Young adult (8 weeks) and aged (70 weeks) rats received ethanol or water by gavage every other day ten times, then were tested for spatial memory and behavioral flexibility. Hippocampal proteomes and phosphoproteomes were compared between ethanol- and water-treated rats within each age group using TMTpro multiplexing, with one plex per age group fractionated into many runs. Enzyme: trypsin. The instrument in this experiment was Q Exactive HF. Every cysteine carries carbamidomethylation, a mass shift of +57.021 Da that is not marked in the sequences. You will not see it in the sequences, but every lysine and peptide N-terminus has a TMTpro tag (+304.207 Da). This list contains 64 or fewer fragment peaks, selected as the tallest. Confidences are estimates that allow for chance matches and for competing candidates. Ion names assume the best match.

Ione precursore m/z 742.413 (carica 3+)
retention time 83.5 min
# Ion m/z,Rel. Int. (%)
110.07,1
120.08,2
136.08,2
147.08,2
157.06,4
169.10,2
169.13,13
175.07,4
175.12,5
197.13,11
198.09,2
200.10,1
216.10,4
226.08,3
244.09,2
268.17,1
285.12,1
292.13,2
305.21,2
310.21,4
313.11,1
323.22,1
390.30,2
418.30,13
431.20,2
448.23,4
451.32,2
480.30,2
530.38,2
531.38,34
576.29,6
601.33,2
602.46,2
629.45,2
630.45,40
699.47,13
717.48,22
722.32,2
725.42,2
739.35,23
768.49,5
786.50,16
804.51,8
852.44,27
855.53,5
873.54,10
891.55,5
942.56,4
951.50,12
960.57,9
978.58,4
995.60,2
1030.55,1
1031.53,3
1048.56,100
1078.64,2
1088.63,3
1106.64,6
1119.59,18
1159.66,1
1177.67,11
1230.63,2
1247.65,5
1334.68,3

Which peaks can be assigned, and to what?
{"y1 +R": 175.12, "y3 +WS": 448.23, "y4 +Q": 576.29, "y5 +Y": 739.35, "y6 +I": 852.44, "y7 +V": 951.50, "y8 +P": 1048.56, "y9 +A": 1119.59, "y10 +Q": 1247.65, "y11 +S": 1334.68, "b1 +L": 418.30, "b2 +I": 531.38, "b3 +V": 630.45, "b4 +S": 717.48, "b5 +S": 804.51, "b6 +S": 891.55, "b7 +S": 978.58, "b8 +Q": 1106.64, "b9 +A": 1177.67, "y3-NH3": 431.20, "y5-NH3": 722.32, "y8-H2O": 1030.55, "y8-NH3": 1031.53, "y10-NH3": 1230.63, "b4-H2O": 699.47, "b5-H2O": 786.50, "b6-H2O": 873.54, "b7-H2O": 960.57, "b8-H2O": 1088.63, "b9-H2O": 1159.66, "a1": 390.30, "a3": 602.46, "a8": 1078.64, "int SS-CO": 147.08, "int SS-H2O": 157.06, "int AP": 169.10, "int PV-CO": 169.13, "int SS": 175.07, "int PV": 197.13, "int SQ-H2O": 198.09, "int QA": 200.10, "int SQ": 216.10, "int APV": 268.17, "int YQ": 292.13, "int PVI": 310.21, "int PVIYQ": 601.33, "Imm-Y": 136.08, "cleaved tag": 305.21}

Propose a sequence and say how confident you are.
LIVSSSSQAPVIYQWSR
Posterior probability: 99%

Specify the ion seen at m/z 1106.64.
m/z 1106.64 corresponds to b8, i.e. the first 8 residues (LIVSSSSQ), charge 1+.

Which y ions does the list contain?
y1, y3, y4, y5, y6, y7, y8, y9, y10 and y11.

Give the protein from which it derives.
Leucine-rich repeat LGI family, member 3 (Lgi3, D3ZN61), residues 390 to 406.

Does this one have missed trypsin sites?
None.